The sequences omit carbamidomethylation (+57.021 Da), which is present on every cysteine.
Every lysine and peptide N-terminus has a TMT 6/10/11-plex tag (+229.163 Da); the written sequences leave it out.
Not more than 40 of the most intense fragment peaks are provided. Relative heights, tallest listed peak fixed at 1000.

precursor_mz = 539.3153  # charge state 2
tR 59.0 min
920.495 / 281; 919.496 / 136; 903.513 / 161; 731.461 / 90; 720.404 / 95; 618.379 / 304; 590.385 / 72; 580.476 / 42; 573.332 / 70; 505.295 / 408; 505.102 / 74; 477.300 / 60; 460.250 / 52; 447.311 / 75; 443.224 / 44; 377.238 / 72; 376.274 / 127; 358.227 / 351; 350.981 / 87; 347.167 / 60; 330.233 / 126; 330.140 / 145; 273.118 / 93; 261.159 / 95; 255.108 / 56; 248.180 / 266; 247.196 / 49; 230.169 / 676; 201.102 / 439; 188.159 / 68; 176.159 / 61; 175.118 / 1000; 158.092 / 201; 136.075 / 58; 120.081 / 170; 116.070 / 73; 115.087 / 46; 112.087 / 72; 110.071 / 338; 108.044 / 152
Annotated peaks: 175.12 y1, 347.17 y3, 460.25 y4, 573.33 y5, 720.40 y6, 358.23 b1, 505.30 b2, 618.38 b3, 731.46 b4, 903.51 b6, 158.09 y1-NH3, 273.12 y2-NH3, 330.14 y3-NH3, 443.22 y4-NH3, 330.23 a1, 477.30 a2, 590.39 a3, 261.16 internal FL, 112.09 Imm-R-NH3, 120.08 Imm-F, 230.17 whole tag
Match: QFLLGDR
Chance of being right: 99%
Elemental formula: C46[13C]4H81N12[15N]O13
Theoretical neutral mass: 1076.6181 Da
Intensity explained: 63%
Order not fixed by the main ion series: G5-D6

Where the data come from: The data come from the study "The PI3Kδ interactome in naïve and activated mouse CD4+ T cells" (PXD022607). Taxon: Mus musculus. Sample details: material: CD4+ T cell blasts; extract: streptavidin affinity purification; mixed: p110δ-AviTag vs control pull-down, unstimulated vs TCR-stimulated. The sample was digested using trypsin. Mass spectrometer: Q Exactive Plus. Fragmentation method: HCD.